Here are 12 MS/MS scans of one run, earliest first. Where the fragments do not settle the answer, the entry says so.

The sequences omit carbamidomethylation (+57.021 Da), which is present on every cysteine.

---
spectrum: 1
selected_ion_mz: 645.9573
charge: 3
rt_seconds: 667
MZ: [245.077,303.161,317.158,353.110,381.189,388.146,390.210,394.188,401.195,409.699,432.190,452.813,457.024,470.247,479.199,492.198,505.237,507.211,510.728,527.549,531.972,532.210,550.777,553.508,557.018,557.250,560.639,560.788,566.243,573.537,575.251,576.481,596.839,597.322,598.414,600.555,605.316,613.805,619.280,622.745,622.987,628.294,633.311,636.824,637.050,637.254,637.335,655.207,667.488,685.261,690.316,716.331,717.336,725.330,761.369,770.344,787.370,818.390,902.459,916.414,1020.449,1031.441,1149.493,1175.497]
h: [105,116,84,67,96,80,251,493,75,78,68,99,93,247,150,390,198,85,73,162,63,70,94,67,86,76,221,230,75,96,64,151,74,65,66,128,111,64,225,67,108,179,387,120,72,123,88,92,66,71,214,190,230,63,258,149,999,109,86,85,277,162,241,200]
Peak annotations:
mz,ion
317.158,b7++
381.189,b8++
388.146,int. QGSD
390.210,y4
409.699,b9++
470.247,b6
510.728,b11++
566.243,b12-H2O++
575.251,b12++
605.316,a7
633.311,b7
761.369,b8
818.390,b9
1020.449,b11
1149.493,b12
Likeliest peptide: GRGGAAYQGSDEPANNGASR with an M+1 precursor
Confidence: 0.35
Lower-ranked matches: DLTGDREDTDNRCNVR (0.30)
The fragments do not clearly separate these candidates.

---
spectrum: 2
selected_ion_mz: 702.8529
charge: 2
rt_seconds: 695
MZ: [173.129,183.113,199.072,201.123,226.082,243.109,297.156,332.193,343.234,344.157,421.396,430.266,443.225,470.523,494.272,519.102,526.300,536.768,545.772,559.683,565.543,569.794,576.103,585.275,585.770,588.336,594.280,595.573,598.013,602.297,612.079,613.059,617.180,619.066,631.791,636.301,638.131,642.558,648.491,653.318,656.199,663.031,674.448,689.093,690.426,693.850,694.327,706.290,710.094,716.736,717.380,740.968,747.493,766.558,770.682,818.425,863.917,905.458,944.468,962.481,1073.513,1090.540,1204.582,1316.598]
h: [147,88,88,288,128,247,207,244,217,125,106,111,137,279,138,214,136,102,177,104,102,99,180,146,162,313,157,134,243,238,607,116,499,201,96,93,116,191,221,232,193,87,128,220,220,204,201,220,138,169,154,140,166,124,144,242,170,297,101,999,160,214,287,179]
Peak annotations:
mz,ion
173.129,a2
183.113,b2-H2O
201.123,b2
243.109,int. NQ
297.156,b3-H2O
343.234,y3
344.157,int. TNQ
430.266,y4
443.225,b4
536.768,y11-H2O++
545.772,y11++
588.336,y6
594.280,y12-NH3++
653.318,y13++
693.850,prec-H2O++
717.380,y7
818.425,y8
905.458,y9
944.468,y10-H2O
962.481,y10
1073.513,y11-NH3
1090.540,y11
1204.582,y12
Likeliest peptide: VTNQGSTEGTSPVK
Confidence: 0.99
Mass error: +1.4 ppm | Matched intensity: 41% | Backbone bonds with an ion: 10 of 13 | Species: Toxoplasma gondii

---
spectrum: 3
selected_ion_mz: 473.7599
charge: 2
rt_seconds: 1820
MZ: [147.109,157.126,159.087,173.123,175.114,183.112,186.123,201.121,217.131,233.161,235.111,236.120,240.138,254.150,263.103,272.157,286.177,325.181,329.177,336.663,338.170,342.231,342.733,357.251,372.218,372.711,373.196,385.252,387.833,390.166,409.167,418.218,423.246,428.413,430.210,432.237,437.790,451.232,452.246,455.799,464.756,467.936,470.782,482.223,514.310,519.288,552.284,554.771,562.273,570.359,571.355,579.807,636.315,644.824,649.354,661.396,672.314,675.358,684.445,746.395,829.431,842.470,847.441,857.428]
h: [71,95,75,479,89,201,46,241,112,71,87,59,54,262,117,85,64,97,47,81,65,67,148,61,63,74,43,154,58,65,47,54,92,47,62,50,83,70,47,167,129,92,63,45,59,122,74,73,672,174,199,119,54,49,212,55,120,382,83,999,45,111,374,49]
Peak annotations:
mz,ion
183.112,b2-H2O
201.121,b2
254.150,b3-H2O
272.157,b3
286.177,int. TAL
329.177,y6-H2O++
357.251,a4
385.252,b4
418.218,y3
464.756,prec-H2O++
562.273,y5
675.358,y6
746.395,y7
829.431,y8-H2O
847.441,y8
Likeliest peptide: VTALSGGWR
Confidence: 0.99
Mass error: +2.1 ppm | Matched intensity: 45% | Backbone bonds with an ion: 5 of 8

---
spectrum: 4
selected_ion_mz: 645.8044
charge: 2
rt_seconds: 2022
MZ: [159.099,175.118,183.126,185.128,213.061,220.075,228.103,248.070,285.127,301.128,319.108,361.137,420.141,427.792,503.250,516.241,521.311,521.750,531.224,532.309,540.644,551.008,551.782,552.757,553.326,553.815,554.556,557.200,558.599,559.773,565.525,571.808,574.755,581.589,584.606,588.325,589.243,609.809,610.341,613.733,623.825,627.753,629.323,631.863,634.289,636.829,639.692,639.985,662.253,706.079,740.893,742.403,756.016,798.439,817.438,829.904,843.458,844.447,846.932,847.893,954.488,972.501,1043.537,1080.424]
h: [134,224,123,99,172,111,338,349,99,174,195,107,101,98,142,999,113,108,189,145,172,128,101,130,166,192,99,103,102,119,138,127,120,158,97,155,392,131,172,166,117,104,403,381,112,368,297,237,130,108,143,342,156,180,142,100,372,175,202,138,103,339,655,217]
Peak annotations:
mz,ion
175.118,y1
220.075,a2
248.070,b2
319.108,b3
516.241,y4
629.323,y5
742.403,y6
843.458,y7
954.488,y8-H2O
972.501,y8
1043.537,y9
Likeliest peptide: SCAETLLPEDR
Confidence: 0.99
Mass error: +1.6 ppm | Matched intensity: 33% | Backbone bonds with an ion: 7 of 10 | Species: Toxoplasma gondii

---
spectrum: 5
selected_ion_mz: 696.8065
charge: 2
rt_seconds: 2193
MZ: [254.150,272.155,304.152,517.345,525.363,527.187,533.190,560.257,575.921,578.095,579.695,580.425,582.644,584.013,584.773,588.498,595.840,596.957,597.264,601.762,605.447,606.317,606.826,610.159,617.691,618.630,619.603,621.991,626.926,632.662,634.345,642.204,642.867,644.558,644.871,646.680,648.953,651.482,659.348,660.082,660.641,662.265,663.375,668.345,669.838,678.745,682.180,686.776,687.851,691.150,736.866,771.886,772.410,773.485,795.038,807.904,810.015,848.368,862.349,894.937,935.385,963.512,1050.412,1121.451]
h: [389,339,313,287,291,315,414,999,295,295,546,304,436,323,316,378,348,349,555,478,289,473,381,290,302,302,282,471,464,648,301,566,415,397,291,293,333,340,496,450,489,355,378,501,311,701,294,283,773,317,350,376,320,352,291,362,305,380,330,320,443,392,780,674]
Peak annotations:
mz,ion
254.150,b3-H2O
272.155,b3
662.265,y5
848.368,y6
935.385,y7
1050.412,y8
1121.451,y9
Likeliest peptide: ASLADSWENDER
Confidence: 0.90
Mass error: +2.2 ppm | Matched intensity: 13% | Backbone bonds with an ion: 5 of 11 | Species: Toxoplasma gondii

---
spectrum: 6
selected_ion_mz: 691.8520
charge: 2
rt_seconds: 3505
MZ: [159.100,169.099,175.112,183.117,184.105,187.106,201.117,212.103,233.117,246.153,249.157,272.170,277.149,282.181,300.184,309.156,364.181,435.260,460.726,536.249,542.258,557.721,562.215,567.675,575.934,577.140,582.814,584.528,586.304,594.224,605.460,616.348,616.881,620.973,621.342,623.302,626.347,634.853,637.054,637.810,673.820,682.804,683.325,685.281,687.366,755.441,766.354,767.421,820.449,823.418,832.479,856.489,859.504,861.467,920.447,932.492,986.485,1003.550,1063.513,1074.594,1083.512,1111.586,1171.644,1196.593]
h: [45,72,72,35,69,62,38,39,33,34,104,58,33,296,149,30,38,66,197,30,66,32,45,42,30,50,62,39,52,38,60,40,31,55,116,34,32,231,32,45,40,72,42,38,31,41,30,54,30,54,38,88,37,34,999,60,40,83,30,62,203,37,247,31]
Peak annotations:
mz,ion
169.099,b2-H2O
187.106,b2
282.181,b3-H2O
460.726,y8++
542.258,y9++
920.447,y8
1083.512,y9
1196.593,y10
Likeliest peptide: VSIYPSDFGLER
Confidence: 0.90
Mass error: +1.2 ppm | Matched intensity: 38% | Backbone bonds with an ion: 3 of 11 | Species: Toxoplasma gondii

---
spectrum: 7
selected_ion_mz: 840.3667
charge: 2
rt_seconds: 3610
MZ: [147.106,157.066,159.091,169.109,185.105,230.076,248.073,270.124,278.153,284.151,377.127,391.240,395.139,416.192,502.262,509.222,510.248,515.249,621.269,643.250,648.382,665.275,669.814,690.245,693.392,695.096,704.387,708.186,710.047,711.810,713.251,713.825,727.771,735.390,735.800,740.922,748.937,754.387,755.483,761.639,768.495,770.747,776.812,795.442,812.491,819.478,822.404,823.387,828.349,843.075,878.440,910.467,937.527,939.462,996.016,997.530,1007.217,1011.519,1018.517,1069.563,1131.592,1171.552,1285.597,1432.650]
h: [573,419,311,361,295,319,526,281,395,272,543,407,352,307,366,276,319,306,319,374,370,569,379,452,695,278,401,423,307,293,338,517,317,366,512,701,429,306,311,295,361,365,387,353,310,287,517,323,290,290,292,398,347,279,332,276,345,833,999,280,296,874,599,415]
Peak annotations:
mz,ion
248.073,b2
278.153,y2
377.127,b3-H2O
391.240,y3
395.139,b3
502.262,y4-NH3
795.442,y6
910.467,y7
1011.519,y8
1171.552,y9
1285.597,y10
1432.650,y11
Likeliest peptide: CSFNCTDYLQIMK
Confidence: 0.99
Mass error: +2.1 ppm | Matched intensity: 24% | Backbone bonds with an ion: 8 of 12 | Species: Toxoplasma gondii

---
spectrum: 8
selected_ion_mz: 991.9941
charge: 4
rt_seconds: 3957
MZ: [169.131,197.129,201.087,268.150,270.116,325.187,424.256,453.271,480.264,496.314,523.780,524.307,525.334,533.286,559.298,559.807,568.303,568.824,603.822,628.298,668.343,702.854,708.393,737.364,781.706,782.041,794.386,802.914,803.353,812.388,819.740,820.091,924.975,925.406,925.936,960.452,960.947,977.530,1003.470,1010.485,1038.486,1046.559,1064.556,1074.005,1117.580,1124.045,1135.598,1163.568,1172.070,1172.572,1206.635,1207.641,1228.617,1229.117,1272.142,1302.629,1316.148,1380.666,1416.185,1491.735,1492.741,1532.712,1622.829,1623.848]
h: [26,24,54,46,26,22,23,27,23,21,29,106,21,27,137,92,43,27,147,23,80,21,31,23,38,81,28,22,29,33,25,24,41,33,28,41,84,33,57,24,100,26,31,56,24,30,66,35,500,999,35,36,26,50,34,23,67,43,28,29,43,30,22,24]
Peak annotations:
mz,ion
325.187,int. PVAG
424.256,int. PVAGV
453.271,b4
496.314,a5
524.307,b5
708.393,b7
781.706,y23+++
782.041,y23+++ iso1
960.452,y18++
960.947,y18++ iso1
977.530,b10
1003.470,y8
1038.486,y20++
1046.559,b11-H2O
1064.556,b11
1074.005,y21++
1117.580,b12-H2O
1135.598,b12
1163.568,y23-NH3++
1172.070,y23++
1172.572,y23++ iso1
1206.635,b13
1207.641,b13 iso1
1228.617,y24++
1229.117,y24++ iso1
1272.142,y25++
1302.629,y11
1491.735,b16-H2O
1492.741,b16-H2O iso1
1532.712,y13
1622.829,b17
Likeliest peptide: LPELAPSPTASAAESSLPVAGVAASSATEGELPEKEESER
Confidence: 0.90
Mass error: +0.9 ppm | Matched intensity: 67% | Backbone bonds with an ion: 16 of 39 | Species: Toxoplasma gondii

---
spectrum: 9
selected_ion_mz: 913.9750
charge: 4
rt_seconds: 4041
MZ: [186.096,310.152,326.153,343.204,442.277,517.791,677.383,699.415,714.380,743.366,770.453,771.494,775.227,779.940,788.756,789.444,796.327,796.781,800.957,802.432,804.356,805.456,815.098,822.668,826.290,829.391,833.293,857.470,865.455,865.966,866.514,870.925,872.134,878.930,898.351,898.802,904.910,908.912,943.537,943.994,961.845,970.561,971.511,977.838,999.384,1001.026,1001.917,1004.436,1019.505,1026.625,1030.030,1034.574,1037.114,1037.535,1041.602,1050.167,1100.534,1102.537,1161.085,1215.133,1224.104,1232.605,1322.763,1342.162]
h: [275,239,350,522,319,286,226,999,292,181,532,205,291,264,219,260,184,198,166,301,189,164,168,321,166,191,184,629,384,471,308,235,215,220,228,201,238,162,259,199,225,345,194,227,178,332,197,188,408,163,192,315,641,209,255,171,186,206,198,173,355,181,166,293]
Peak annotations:
mz,ion
343.204,y3
442.277,y4
517.791,b10++
699.415,y7
770.453,y8
805.456,b8
865.966,y18++
970.561,y10
1019.505,b20++
1030.030,y21-H2O++
1034.574,b10
1041.602,y11
1102.537,b22-H2O++
1161.085,b23++
1224.104,b25-H2O++
1342.162,b27++
Likeliest peptide: RLPAPAAQQTPASSSLCVSDPSVGSFALSAGTVVPAR
Confidence: 0.90
Mass error: +0.8 ppm | Matched intensity: 34% | Backbone bonds with an ion: 11 of 36 | Species: Toxoplasma gondii

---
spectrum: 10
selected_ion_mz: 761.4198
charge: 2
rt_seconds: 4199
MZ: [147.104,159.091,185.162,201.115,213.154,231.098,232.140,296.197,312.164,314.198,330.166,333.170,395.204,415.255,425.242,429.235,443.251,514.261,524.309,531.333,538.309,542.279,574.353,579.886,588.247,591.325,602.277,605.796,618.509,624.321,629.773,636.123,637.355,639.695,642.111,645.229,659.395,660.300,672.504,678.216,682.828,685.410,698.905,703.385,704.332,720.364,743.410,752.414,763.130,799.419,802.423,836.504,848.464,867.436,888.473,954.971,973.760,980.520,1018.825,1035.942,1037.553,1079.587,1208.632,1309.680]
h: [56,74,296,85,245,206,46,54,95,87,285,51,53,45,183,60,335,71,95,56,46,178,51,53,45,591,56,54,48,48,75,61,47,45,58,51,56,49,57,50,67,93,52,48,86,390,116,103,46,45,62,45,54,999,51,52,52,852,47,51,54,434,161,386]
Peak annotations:
mz,ion
231.098,int. TE
232.140,y2
296.197,b3-H2O
330.166,int. VTE
395.204,y3
415.255,a4
425.242,b4-H2O
429.235,int. VTEV
443.251,b4
524.309,b5-H2O
591.325,y5
720.364,y6
752.414,prec-H2O++
867.436,y7
980.520,y8
1079.587,y9
1208.632,y10
1309.680,y11
Likeliest peptide: LVTEVLFEPVYGR
Confidence: 0.99
Mass error: +0.8 ppm | Matched intensity: 62% | Backbone bonds with an ion: 9 of 12 | Species: Toxoplasma gondii

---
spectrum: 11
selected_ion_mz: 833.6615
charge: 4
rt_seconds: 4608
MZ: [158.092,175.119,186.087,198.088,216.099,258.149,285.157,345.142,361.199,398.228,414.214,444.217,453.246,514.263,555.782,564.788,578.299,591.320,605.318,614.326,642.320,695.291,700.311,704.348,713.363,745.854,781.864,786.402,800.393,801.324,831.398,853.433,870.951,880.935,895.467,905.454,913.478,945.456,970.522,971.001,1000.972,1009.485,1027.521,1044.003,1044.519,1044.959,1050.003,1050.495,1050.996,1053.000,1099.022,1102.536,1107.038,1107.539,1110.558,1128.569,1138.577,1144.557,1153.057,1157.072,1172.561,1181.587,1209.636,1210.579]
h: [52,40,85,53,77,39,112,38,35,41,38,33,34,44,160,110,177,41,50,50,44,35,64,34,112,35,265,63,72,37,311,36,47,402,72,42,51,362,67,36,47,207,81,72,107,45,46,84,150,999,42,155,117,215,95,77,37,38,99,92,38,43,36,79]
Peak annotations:
mz,ion
158.092,y1-NH3
175.119,y1
198.088,int. NT-H2O
216.099,int. NT
345.142,int. SQE
414.214,b3
514.263,b9++
555.782,b10-H2O++
564.788,b10++
578.299,y9++
605.318,b11-H2O++
614.326,b11++
642.320,b5
713.363,b6
781.864,y12++
800.393,b7
831.398,y13++
880.935,y14++
895.467,b8-H2O
913.478,b8
945.456,y15++
1000.972,y16-NH3++
1009.485,y16++
1027.521,b9
1044.003,y17-H2O++
1053.000,y17++
1102.536,y18++
1110.558,b10-H2O
1128.569,b10
1153.057,b20++
1209.636,b11-H2O
Likeliest peptide: YIHDLASLNTVSQEVVYEDQRFSFEVSR
Confidence: 0.99
Mass error: +0.4 ppm | Matched intensity: 68% | Backbone bonds with an ion: 16 of 27 | Species: Toxoplasma gondii

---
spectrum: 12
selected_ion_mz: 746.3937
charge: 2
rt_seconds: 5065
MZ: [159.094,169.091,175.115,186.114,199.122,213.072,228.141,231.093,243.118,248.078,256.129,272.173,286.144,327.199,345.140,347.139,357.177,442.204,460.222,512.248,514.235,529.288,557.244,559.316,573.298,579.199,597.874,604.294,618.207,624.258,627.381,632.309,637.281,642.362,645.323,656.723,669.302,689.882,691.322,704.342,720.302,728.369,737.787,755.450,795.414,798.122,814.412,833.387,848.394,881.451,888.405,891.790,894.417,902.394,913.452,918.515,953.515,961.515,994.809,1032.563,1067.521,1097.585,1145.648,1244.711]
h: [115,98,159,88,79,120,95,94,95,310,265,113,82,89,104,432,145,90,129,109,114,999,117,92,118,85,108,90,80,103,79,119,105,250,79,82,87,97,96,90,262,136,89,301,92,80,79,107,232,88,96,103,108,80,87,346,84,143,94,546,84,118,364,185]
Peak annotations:
mz,ion
159.094,immonium W
327.199,int. VLN
347.139,b3
442.204,b4-H2O
460.222,b4
529.288,y4
557.244,b5-NH3
642.362,y5
720.302,b6-NH3
755.450,y6
833.387,b7-NH3
918.515,y7
1032.563,y8
1145.648,y9
1244.711,y10
Likeliest peptide: SCVLNYLIPWAR
Confidence: 0.99
Mass error: +1.6 ppm | Matched intensity: 45% | Backbone bonds with an ion: 7 of 11 | Species: Toxoplasma gondii

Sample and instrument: Biological source: Toxoplasma gondii ME49. Proximity-labelling proteomics in Toxoplasma gondii to map protein neighbourhoods of the inner conoid. CF5-TurboID samples were compared with cytosolic TurboID controls, and N- and C-terminal ICAT TurboID fusions were compared with matching controls, with two to three biological replicates each. Experimental condition: extract: streptavidin enrichment of biotinylated proteins, in-gel tryptic digest. Peptides were generated by digestion with trypsin.